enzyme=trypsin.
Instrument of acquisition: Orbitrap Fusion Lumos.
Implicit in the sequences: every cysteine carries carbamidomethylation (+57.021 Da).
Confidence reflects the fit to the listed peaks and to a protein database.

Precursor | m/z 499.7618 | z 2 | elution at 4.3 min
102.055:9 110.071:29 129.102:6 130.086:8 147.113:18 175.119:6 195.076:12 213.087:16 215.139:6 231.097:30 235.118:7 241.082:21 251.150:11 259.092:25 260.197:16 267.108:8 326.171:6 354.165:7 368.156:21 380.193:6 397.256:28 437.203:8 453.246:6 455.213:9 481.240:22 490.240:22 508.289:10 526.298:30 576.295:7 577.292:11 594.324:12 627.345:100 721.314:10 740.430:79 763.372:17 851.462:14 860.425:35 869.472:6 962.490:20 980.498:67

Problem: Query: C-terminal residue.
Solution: Lysine, K.

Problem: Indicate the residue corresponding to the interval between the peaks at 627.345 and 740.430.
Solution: Gap: 113.085 | Match: leucine or isoleucine (L/I) | Residue mass: 113.084

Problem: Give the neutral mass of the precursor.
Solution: Taking the proton mass 1.00728 off the m/z and then multiplying by 2 gives 997.509 Da.

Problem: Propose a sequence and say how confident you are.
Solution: EELTEHIK
Estimated confidence: firm
Runners-up: none

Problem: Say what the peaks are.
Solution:
147.113 → y1 +K
260.197 → y2 +I
397.256 → y3 +H
526.298 → y4 +E
627.345 → y5 +T
740.430 → y6 +L
869.472 → y7 +E
259.092 → b2 +EE
129.102 → y1-H2O
130.086 → y1-NH3
508.289 → y4-H2O
851.462 → y7-H2O
241.082 → b2-H2O
354.165 → b3-H2O
455.213 → b4-H2O
721.314 → b6-H2O
102.055 → a1
231.097 → a2
215.139 → LT internal
251.150 → HI internal
267.108 → EH internal
368.156 → TEH internal
380.193 → EHI internal
481.240 → LTEH internal
110.071 → Imm-H

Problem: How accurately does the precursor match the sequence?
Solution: Error in ppm: +1.0 (calculated m/z 499.7613).

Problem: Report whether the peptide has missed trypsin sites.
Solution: The peptide contains none.

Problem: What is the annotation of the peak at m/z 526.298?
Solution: m/z 526.298 is y4: the last 4 residues (EHIK), charge 1+.